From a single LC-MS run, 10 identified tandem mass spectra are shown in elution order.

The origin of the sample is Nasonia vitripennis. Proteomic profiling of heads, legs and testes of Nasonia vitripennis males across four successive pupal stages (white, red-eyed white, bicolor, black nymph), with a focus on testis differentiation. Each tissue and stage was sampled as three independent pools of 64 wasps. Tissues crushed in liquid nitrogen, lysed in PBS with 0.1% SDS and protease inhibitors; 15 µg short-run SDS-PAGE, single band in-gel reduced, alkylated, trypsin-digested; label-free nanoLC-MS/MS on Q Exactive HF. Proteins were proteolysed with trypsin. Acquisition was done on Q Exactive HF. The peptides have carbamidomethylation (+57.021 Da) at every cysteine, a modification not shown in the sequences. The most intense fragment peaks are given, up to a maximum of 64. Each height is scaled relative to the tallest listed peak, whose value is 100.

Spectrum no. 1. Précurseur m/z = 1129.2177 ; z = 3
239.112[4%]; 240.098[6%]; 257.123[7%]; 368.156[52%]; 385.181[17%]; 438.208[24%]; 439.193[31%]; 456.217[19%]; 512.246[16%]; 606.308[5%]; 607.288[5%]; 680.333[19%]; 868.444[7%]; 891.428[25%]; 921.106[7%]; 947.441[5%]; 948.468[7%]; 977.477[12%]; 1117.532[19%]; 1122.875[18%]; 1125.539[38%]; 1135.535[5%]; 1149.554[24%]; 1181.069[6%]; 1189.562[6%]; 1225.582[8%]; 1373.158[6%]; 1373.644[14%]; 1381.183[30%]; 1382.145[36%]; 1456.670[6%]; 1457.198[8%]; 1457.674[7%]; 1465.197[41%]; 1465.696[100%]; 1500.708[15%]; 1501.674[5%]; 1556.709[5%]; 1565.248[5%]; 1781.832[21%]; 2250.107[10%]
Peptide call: QQQAPAPSQAQPATAQPAQQSANHSNAATELSR isolated at M+1 (0.90)
PTMs: none
Elemental formula: C138H222N48O52
Theoretical neutral mass: 3383.6203 Da
Fragment matches:
ion	m/z
b2-H2O+	239.112
b2-NH3+	240.098
b2+	257.123
b3-NH3+	368.156
b3+	385.181
b4-H2O+	438.208
b4-NH3+	439.193
b4+	456.217
PSQAQ internal	512.246
b6-H2O+	606.308
b6-NH3+	607.288
y17++	891.428
y9+	948.468
b11-H2O+	1117.532
precursor-H2O+++	1122.875
y22++	1125.539
b11+	1135.535
y23-NH3++	1181.069
y23++	1189.562
y27++	1381.183
b28-NH3++	1382.145
y29-NH3++	1456.670
y29++	1465.197
y29++ isotope	1465.696
y30++	1500.708
y17+	1781.832
y22+	2250.107

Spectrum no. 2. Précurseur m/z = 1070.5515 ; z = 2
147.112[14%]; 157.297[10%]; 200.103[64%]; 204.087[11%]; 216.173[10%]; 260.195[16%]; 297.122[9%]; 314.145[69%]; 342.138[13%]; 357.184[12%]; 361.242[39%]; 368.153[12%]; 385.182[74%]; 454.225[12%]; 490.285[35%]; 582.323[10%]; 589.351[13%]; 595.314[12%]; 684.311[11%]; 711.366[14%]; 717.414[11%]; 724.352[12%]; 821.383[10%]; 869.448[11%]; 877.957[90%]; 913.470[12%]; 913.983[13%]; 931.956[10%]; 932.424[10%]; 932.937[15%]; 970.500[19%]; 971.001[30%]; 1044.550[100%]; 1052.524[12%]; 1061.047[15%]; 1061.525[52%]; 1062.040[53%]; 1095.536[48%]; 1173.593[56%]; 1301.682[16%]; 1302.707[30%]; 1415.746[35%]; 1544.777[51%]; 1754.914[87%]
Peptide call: AQNAPIENKEPTEQVETIK isolated at M+1 (0.99)
PTMs: none
Elemental formula: C91H151N25O34
Theoretical neutral mass: 2138.0855 Da
Fragment matches:
ion	m/z
y1+	147.112
b2+	200.103
y2+	260.195
b3-NH3+	297.122
b3+	314.145
a4+	357.184
y3+	361.242
b4-NH3+	368.153
b4+	385.182
PIEN internal	454.225
y4+	490.285
PIENK internal	582.323
y5+	589.351
b6+	595.314
PIENKE internal	711.366
y6+	717.414
b7+	724.352
b8-NH3+	821.383
y15-NH3++	869.448
y15++	877.957
y16++	913.470
y17++	970.500
y17++ isotope	971.001
y9+	1044.550
precursor-H2O++	1061.047
precursor-NH3++	1061.525
b10+	1095.536
y10+	1173.593
y11+	1301.682
y12+	1415.746
y13+	1544.777
y15+	1754.914

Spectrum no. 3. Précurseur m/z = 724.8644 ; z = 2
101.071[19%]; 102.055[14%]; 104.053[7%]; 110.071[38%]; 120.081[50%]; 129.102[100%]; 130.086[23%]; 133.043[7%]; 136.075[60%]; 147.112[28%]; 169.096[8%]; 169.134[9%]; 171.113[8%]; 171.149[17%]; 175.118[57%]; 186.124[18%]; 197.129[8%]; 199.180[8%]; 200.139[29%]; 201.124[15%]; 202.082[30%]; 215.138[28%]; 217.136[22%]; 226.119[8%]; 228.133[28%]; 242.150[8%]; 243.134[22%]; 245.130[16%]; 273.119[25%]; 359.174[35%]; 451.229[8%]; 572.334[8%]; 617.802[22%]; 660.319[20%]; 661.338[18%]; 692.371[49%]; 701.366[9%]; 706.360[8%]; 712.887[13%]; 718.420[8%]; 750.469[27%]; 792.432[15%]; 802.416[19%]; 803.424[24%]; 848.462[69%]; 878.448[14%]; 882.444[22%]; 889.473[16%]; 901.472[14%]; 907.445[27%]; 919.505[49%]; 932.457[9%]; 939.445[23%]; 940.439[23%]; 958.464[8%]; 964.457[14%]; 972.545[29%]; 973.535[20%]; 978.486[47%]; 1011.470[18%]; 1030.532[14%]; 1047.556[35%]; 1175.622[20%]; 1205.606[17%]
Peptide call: NSAQQAGVGAIFER isolated at M+1 (0.85)
PTMs: none
Elemental formula: C61H98N20O21
Theoretical neutral mass: 1446.7215 Da
Taxon: Nasonia vitripennis
Fragment matches:
ion	m/z
Q immonium	101.071
E immonium	102.055
F immonium	120.081
y1+	175.118
b2+	202.082
AGV internal	228.133
GAI internal	242.150
b3+	273.119
y3+	451.229
y6+	692.371
y8+	848.462
y9+	919.505
y10-NH3+	1030.532
y10+	1047.556
y11+	1175.622

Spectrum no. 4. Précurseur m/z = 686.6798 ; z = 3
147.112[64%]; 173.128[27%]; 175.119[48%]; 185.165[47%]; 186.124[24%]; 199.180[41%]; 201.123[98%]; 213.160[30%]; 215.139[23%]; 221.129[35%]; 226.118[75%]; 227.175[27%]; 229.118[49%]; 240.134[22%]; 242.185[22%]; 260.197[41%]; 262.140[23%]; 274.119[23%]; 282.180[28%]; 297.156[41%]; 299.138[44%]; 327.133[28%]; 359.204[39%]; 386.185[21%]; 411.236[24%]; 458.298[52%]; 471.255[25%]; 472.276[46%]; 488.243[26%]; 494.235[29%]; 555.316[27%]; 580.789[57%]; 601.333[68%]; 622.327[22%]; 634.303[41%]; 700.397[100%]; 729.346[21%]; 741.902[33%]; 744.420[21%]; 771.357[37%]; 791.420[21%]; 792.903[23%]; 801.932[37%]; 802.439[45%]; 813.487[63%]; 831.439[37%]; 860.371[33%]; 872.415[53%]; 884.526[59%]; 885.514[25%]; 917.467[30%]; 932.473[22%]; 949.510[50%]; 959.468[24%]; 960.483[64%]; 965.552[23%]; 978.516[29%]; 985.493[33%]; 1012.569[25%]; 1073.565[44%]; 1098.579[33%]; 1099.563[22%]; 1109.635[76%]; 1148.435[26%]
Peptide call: DLEKDQMVLLTHGDSIDK isolated at M+1 (0.99)
PTMs: none
Elemental formula: C87H145N23O32S
Theoretical neutral mass: 2056.0147 Da
Taxon: Nasonia vitripennis
Fragment matches:
ion	m/z
y1+	147.112
a2+	201.123
b2+	229.118
y2+	262.140
y7++	386.185
y6+	634.303
b6+	729.346
y7+	771.357
b7+	860.371
y8+	872.415
y9+	985.493
y10+	1098.579

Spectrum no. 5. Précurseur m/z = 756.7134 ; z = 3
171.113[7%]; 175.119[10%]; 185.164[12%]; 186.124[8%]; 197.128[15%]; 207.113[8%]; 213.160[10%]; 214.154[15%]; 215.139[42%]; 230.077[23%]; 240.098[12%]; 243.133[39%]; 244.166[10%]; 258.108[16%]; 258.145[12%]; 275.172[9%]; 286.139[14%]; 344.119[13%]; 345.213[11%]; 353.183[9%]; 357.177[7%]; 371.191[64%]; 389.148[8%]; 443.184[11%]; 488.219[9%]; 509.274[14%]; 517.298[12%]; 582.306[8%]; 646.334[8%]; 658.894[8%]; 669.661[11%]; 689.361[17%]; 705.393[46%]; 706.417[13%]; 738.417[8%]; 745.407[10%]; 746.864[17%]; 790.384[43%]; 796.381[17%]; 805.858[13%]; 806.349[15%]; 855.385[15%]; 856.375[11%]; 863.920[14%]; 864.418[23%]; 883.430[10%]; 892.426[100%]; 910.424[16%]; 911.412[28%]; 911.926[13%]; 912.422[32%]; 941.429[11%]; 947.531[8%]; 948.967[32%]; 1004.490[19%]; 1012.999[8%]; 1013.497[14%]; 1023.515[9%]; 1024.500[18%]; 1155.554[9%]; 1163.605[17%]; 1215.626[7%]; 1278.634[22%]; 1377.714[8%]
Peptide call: LEQIGFSDVDSENKPVSFQK isolated at M+1 (0.99)
PTMs: none
Elemental formula: C100H155N25O35
Theoretical neutral mass: 2266.1117 Da
Taxon: Nasonia vitripennis
Fragment matches:
ion	m/z
IG internal	171.113
PV internal	197.128
a2+	215.139
EQ-H2O internal	240.098
b2+	243.133
EQ internal	258.108
y2-NH3+	258.145
y2+	275.172
b3-H2O+	353.183
b3+	371.191
y4+	509.274
y10++	582.306
y12++	689.361
y6+	705.393
y13++	746.864
y14++	790.384
y15++	863.920
y15++ isotope	864.418
y16-H2O++	883.430
y16++	892.426
y8+	947.531
y17++	948.967
y18-NH3++	1004.490
y18++	1012.999
y18++ isotope	1013.497
y10+	1163.605
y11+	1278.634
y12+	1377.714

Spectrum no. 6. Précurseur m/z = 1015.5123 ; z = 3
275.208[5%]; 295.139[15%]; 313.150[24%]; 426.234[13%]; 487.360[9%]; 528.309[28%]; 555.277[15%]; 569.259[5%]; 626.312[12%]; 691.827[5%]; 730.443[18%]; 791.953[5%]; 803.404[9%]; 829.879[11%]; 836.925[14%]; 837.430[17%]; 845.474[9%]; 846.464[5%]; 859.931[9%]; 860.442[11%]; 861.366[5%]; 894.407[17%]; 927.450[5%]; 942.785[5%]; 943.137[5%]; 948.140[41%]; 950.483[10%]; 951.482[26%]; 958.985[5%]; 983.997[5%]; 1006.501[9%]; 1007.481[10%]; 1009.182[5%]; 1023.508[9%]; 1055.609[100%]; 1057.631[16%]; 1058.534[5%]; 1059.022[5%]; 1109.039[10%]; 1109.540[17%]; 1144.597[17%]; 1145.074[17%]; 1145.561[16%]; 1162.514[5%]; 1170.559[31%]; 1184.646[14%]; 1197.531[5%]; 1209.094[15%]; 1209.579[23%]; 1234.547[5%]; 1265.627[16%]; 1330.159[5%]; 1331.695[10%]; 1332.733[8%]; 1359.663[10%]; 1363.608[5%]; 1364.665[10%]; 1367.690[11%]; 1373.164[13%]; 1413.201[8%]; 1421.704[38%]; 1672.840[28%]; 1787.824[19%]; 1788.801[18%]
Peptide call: TVPSQLEATAEKDPDEFEPLDQDVLKK isolated at M+2 (0.99)
PTMs: none
Elemental formula: C133H212N32O49
Theoretical neutral mass: 3041.5081 Da
Taxon: Nasonia vitripennis
Fragment matches:
ion	m/z
y2+	275.208
PSQ-H2O internal	295.139
PSQ internal	313.150
PSQL internal	426.234
y4+	487.360
y9++	528.309
PSQLE internal	555.277
PLDQD internal	569.259
PSQLEA internal	626.312
y6+	730.443
y14++	836.925
y14++ isotope	837.430
y7+	845.474
y25+++	948.140
precursor-NH3+++	1009.182
y9+	1055.609
y18++	1058.534
y19++	1109.039
b11-H2O+	1109.540
y10+	1184.646
y21++	1209.094
y22++	1265.627
y24-NH3++	1364.665
y24++	1373.164
y25-NH3++	1413.201
y25++	1421.704
y14+	1672.840

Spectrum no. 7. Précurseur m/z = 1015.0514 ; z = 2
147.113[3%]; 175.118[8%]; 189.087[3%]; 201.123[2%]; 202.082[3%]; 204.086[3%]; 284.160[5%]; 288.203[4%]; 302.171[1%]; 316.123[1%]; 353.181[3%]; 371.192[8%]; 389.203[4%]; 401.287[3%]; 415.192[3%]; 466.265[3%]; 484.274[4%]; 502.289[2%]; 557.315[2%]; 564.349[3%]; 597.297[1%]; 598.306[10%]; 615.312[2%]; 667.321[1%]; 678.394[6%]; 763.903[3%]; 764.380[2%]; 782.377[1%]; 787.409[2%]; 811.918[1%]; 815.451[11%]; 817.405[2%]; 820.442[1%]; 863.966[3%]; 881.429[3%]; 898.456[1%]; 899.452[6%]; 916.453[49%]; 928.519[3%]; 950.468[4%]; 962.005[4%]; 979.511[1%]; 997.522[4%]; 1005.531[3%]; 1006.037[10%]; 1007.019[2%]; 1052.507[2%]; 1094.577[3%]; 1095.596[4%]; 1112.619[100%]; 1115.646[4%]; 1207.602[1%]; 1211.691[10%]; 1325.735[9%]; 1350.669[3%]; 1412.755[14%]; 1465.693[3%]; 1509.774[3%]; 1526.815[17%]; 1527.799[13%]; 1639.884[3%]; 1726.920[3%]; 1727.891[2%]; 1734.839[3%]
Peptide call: TSLSLNSNVPSLHNYLLR isolated at M+1 (0.99)
PTMs: none
Elemental formula: C89H146N26O28
Theoretical neutral mass: 2027.0800 Da
Taxon: Nasonia vitripennis
Fragment matches:
ion	m/z
y1+	175.118
b2+	189.087
SL internal	201.123
NS internal	202.082
b3-H2O+	284.160
y2+	288.203
b3+	302.171
NSN internal	316.123
b4-H2O+	371.192
b4+	389.203
y3+	401.287
NSNV internal	415.192
b5-H2O+	484.274
b5+	502.289
y4+	564.349
y5+	678.394
y13++	763.903
y6+	815.451
b8+	817.405
y14++	820.442
y15++	863.966
b9-H2O+	898.456
b9-NH3+	899.452
precursor-H2O++	1005.531
precursor-NH3++	1006.037
y9-NH3+	1095.596
y9+	1112.619
y10+	1211.691
y11+	1325.735
y12+	1412.755
y13-NH3+	1509.774
y13+	1526.815
y14+	1639.884
y15+	1726.920

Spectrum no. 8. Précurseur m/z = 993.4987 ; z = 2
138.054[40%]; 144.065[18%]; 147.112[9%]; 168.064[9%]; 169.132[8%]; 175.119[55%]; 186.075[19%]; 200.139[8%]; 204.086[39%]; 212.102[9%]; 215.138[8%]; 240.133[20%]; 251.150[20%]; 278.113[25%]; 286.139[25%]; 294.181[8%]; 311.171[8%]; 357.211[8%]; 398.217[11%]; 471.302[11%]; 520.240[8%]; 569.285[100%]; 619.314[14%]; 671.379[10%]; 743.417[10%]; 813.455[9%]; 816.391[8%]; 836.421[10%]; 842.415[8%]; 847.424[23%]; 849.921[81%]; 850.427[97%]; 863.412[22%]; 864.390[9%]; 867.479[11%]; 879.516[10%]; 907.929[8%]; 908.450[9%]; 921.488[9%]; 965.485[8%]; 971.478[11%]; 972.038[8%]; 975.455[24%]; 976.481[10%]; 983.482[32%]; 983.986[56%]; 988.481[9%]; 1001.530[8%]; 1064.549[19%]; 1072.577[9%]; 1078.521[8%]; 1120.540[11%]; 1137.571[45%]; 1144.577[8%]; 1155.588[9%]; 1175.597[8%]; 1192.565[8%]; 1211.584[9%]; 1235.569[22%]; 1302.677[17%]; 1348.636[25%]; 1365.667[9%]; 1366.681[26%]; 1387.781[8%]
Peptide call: LGDFSVIDSEFSNIRER isolated at M+2 (0.85)
PTMs: none
Elemental formula: C86H134N24O30
Theoretical neutral mass: 1982.9698 Da
Taxon: Nasonia vitripennis
Fragment matches:
ion	m/z
y1+	175.119
b3+	286.139
b5+	520.240
y9++	569.285
b6+	619.314
b8+	847.424
y14++	849.921
y14++ isotope	850.427
y7+	921.488
precursor-H2O++	983.482
precursor-NH3++	983.986
y9-NH3+	1120.540
y9+	1137.571
b11-H2O+	1192.565
y10-NH3+	1235.569
y11-NH3+	1348.636
y11+	1365.667
y11+ isotope	1366.681

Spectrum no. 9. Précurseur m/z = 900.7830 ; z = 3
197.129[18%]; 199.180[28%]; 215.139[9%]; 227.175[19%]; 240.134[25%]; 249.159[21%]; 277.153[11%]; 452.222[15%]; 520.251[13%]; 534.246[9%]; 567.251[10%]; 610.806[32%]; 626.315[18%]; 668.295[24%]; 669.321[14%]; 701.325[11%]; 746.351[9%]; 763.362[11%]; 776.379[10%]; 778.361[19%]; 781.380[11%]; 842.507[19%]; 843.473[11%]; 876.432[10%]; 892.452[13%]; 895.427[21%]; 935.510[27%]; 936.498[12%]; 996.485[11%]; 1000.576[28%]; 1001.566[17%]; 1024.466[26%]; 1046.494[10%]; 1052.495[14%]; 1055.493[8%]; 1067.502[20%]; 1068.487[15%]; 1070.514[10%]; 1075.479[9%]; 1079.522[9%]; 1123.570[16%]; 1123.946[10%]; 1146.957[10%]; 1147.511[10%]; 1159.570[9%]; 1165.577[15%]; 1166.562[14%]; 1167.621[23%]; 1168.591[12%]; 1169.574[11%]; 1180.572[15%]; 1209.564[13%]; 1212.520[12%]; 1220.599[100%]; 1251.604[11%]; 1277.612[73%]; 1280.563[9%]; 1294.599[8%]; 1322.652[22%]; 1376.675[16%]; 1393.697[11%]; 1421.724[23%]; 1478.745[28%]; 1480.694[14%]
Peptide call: YIYDRCPVIAAVGPVENLTDYNR isolated at M+2 (0.99)
PTMs: only the fixed ones
Elemental formula: C120H184N32O37S
Theoretical neutral mass: 2697.3221 Da
Taxon: Nasonia vitripennis
Fragment matches:
ion	m/z
PV internal	197.129
LT internal	215.139
a2+	249.159
b2+	277.153
y3+	452.222
b8++	534.246
y4+	567.251
y10++	610.806
b10++	626.315
y5+	668.295
y6-H2O+	763.362
y6+	781.380
y7+	895.427
y8+	1024.466
b8+	1067.502
b9+	1180.572
y10+	1220.599
b10+	1251.604
y11+	1277.612
b11+	1322.652
y12+	1376.675
b12+	1421.724
b13+	1478.745

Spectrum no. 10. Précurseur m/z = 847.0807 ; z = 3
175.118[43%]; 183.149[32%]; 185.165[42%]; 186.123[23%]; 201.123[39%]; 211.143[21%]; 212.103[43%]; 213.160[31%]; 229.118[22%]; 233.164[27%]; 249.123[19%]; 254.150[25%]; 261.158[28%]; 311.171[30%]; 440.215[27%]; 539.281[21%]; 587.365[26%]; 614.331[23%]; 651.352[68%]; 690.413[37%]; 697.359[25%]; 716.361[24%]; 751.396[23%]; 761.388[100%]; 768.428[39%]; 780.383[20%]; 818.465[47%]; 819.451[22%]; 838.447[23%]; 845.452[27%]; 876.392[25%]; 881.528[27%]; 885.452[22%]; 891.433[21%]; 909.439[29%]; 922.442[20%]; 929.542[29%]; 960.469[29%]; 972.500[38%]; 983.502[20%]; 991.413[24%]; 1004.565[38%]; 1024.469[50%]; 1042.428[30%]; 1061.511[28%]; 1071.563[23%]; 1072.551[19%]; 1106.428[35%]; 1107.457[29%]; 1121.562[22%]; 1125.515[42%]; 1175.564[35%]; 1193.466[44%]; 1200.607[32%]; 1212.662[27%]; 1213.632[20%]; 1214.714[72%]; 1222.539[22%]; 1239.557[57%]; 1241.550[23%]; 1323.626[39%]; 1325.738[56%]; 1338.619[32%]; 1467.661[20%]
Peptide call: WGKELFPNVEVNTDEEPM(ox)LFK isolated at M+1 (0.98)
PTMs: oxidation on M18
Elemental formula: C116H172N26O36S
Theoretical neutral mass: 2537.2148 Da
Fragment matches:
ion	m/z
PNV internal	311.171
PNVE internal	440.215
PNVEV internal	539.281
b5+	614.331
y5+	651.352
b6+	761.388
y7-H2O+	891.433
y7+	909.439
y8-CH4SO+	960.469
b8+	972.500
y8+	1024.469
y9-CH4SO+	1061.511
b9+	1071.563
y9+	1125.515
y10-CH4SO+	1175.564
b10+	1200.607
y10-NH3+	1222.539
y10+	1239.557
y11+	1338.619
y12+	1467.661